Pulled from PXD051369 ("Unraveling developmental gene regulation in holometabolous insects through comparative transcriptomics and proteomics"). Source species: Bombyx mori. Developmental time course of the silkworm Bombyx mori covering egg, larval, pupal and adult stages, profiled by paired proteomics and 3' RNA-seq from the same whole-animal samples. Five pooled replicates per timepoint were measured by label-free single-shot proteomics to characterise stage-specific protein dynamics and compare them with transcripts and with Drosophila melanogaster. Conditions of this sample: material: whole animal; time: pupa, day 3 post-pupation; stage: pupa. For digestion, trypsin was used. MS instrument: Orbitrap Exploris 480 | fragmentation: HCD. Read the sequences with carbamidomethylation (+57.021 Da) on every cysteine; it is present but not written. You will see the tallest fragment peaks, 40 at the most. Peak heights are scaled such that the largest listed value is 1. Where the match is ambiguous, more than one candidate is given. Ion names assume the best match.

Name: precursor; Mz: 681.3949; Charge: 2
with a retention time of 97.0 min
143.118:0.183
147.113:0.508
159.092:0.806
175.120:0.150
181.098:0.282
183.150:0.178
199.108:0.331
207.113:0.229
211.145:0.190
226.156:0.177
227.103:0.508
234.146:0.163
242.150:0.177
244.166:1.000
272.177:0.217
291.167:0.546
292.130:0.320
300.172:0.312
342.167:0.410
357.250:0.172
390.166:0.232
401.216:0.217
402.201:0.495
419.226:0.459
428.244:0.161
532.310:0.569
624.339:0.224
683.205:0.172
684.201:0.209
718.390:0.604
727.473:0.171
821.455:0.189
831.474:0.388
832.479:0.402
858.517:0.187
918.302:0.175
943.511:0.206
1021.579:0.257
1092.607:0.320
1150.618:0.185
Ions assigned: y1 +K 147.11, y6 821.46, y9 +GTI 1092.61, b5 428.24, a2 143.12
Leading candidate: GLVGTIIERFEK - medium
Likely interfering peptide: MNCM(+15.99)EYAYQLWLQGSK (3+, m/z 679.97): y2 234.15, y3 291.17, y4 419.23, y5 532.31, y6 718.39, y7 831.47